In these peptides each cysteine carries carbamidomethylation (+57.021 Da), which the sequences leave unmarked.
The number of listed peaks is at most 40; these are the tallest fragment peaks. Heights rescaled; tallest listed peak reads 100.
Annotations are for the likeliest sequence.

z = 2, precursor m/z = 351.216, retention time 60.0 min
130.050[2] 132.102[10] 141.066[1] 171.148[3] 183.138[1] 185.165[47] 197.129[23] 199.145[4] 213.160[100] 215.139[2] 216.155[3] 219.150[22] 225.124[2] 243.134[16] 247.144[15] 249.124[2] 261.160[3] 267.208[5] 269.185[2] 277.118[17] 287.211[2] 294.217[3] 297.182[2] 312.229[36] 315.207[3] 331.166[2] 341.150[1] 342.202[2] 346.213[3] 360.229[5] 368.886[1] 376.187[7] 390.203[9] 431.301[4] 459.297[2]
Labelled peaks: no ion series assigned
ID: unknown
Observed mass: 700.417 Da

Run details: The sample was obtained from Homo sapiens. Experimental condition: material: lens fiber cells; extract: urea-insoluble fraction; lens region: outer nucleus. Peptides were produced with trypsin as the protease. Acquisition details: instrument Q Exactive, fragmentation HCD.